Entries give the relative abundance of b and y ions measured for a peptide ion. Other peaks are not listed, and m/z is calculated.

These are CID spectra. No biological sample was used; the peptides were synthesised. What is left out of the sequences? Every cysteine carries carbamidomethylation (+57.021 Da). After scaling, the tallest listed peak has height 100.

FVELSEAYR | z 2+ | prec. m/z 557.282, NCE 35
<peaks>
- 867.421,100% y7
- 625.294,45% y5
- 738.378,33% y6
- 247.144,26% b2
- 538.262,20% y4
- 489.271,19% b4
- 376.187,18% b3
- 338.182,11% y2
- 409.219,10% y3
- 576.303,7% b5
- 939.446,6% b8
- 776.383,5% b7
- 175.119,4% y1
- 434.214,3% y7^2
- 966.489,3% y8
- 705.345,3% b6
- 483.748,2% y8^2
- 313.151,1% y5^2
</peaks>

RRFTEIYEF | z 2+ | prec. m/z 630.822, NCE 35
<peaks>
- 548.283,100% b8^2
- 483.761,27% b7^2
- 345.688,21% b5^2
- 402.230,10% b6^2
- 313.210,4% b2
- 966.516,2% b7
- 803.452,2% b6
- 690.368,2% b5
- 458.192,2% y3
- 295.129,1% y2
- 948.435,1% y7
- 460.278,1% b3
- 281.166,1% b4^2
- 1104.536,1% y8
- 1095.558,1% b8
- 571.276,1% y4
- 561.326,1% b4
- 801.367,1% y6
- 700.319,1% y5
</peaks>

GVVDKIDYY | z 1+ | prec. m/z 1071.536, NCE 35
<peaks>
- 890.462,100% b8
- 612.372,47% b6
- 727.398,38% b7
- 816.377,13% y6
- 701.350,9% y5
- 915.446,7% y7
- 499.287,7% b5
- 371.193,3% b4
- 573.255,1% y4
- 345.145,1% y2
- 460.171,1% y3
- 1014.514,1% y8
</peaks>